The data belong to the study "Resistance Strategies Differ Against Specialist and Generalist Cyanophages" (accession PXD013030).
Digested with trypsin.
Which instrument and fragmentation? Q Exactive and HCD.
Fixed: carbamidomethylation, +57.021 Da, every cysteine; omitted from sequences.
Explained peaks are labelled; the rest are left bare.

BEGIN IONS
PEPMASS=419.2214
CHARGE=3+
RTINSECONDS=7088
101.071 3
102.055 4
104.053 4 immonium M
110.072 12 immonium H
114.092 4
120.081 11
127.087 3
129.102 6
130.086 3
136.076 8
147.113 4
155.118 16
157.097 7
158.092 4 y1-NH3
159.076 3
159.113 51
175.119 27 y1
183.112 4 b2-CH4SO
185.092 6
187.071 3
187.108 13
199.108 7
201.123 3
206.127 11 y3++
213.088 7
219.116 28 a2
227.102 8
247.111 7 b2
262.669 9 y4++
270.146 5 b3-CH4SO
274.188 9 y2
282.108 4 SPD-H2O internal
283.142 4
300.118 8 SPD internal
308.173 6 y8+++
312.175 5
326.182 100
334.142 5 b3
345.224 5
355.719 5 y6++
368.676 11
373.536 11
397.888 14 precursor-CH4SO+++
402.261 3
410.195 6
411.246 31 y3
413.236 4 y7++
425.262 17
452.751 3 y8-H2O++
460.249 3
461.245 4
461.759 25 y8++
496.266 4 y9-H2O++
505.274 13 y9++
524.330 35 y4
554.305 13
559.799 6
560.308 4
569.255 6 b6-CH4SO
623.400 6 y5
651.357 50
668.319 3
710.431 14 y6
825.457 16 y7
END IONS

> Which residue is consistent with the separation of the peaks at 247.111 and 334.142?
Gap 87.031: serine (S), residue mass 87.032.

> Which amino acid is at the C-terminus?
The residue is arginine (R).

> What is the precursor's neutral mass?
Mass (neutral) 1254.642 Da, computed as (m/z − 1.00728) × 3.

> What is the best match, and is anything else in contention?
M[Oxidation]VSPDSVLHVR
Confidence: firm